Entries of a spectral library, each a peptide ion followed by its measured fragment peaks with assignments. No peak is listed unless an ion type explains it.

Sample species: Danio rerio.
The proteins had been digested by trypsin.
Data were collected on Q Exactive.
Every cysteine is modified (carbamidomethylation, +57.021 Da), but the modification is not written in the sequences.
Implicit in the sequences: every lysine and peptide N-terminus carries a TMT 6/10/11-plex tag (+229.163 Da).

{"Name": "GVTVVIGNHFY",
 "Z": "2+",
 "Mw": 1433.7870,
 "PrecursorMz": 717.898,
 "productMz": [110.072, 120.081, 230.170, 487.309, 558.384, 568.370, 586.377, 685.445, 798.531, 855.551, 941.596, 969.592],
 "h": [1000, 335, 635, 244, 89, 63, 474, 500, 103, 206, 79, 182],
 "ion": ["imm(H)", "imm(F)", "cleaved tag", "b3", "a4", "b4-H2O", "b4", "b5", "b6", "b7", "a8", "b8"]}
Probability: 0.99

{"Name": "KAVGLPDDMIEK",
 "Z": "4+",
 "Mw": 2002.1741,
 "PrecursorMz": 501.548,
 "productMz": [104.053, 230.170, 328.114, 376.276, 407.781, 464.323, 487.308, 505.320, 570.362, 587.430, 618.403, 627.875, 814.555, 927.646],
 "h": [190, 656, 393, 684, 404, 433, 197, 1000, 272, 96, 107, 577, 228, 69],
 "ion": ["imm(M)", "cleaved tag", "internal PDD", "y1", "b4^2", "b5^2", "y2-H2O", "y2", "b7^2", "b1", "y3", "b8^2", "b4", "b5"]}
Probability: 0.99

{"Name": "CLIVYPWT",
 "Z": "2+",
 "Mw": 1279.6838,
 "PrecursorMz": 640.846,
 "productMz": [136.076, 230.171, 390.201, 503.286, 588.374, 616.370, 715.441],
 "h": [481, 385, 460, 633, 117, 1000, 618],
 "ion": ["imm(Y)", "cleaved tag", "b1", "b2", "a3", "b3", "b4"]}
Probability: 0.95